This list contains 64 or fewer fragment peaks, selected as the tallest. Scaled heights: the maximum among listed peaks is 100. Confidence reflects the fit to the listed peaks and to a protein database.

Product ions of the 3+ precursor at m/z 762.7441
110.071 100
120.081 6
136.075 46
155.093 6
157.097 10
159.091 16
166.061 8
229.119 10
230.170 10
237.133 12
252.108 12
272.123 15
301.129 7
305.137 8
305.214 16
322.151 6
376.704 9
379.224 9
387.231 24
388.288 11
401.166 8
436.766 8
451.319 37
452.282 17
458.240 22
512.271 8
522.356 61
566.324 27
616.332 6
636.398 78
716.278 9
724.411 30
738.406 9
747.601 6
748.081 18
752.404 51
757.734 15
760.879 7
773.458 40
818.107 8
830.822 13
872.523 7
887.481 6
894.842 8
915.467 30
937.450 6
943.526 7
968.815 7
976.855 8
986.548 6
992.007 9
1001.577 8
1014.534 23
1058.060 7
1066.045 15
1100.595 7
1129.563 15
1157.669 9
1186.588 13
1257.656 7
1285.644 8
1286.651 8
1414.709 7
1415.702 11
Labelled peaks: 451.319: y1+, 522.356: y2+, 636.398: y3+, 773.458: y4+, 387.231: y4++, 872.523: y5+, 436.766: y5++, 1001.577: y6+, 452.282: b1+, 566.324: b2+, 752.404: b3+, 915.467: b4+, 1014.534: b5+, 1129.563: b6+, 1186.588: b7+, 1285.644: b8+, 724.411: a3+, 1257.656: a8+, 157.097: internal GV, 229.119: internal VE, 237.133: internal VH, 252.108: internal HN, 272.123: internal VDG, 301.129: internal NW, 401.166: internal DGVE, 110.071: H immonium, 120.081: F immonium, 136.075: Y immonium, 159.091: W immonium, 305.214: tag ion, 1286.651: b8+ iso1
Sequence: (+304.21)-FNWYVDGVEVHNAK(+304.21)
Match confidence: confident
Formula: C94[13C]14H158N22[15N]4O28
Mass error: +0.6 ppm
Bond coverage: 13 of 13
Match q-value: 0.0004
Observed mass: 2285.210 Da
Order taken from the database: none

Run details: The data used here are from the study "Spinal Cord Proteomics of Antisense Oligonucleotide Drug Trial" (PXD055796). Species: Homo sapiens. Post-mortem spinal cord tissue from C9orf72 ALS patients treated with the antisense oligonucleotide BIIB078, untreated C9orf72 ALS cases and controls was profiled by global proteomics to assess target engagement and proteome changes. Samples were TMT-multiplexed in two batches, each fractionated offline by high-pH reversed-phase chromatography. The sample: run type: fraction series; material: spinal cord tissue; extract: high-pH reversed-phase peptide fraction; fraction: 05. Proteins were digested with trypsin. Note that the data were acquired on Orbitrap Astral with HCD fragmentation.